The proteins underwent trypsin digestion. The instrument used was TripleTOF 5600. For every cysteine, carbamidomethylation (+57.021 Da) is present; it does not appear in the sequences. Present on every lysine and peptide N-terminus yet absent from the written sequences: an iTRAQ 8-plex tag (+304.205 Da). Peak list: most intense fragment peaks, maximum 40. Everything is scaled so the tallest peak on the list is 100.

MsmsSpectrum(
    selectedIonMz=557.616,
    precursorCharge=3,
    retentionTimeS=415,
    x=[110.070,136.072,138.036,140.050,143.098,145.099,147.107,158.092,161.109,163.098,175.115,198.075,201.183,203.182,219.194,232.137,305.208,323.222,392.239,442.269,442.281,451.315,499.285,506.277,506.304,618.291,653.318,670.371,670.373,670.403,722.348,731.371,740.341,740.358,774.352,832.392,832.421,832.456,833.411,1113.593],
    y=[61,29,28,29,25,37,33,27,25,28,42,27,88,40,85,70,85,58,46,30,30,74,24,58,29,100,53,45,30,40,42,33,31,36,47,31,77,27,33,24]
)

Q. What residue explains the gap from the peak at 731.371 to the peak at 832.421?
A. The distance between the peaks is 101.050, which fits the residue mass of threonine (T), 101.048.

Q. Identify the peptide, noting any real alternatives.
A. SGGM(+15.99)SVTLSSPDGR (99%)

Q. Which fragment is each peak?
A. 158.092 y1-NH3, 232.137 y2, 392.239 b1, 618.291 y6, 653.318 b4, 722.348 b5-H2O, 731.371 y7, 740.358 b5, 832.421 y8

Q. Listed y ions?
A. y2, y6, y7 and y8.

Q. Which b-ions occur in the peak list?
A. b1, b4 and b5.

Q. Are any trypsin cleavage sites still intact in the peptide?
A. No, none.

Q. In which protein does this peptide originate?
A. AT-hook motif nuclear-localized protein (Ahy_A04g018584, A0A445DE07), residues 210 to 223; number of other genes with the same peptide: 1.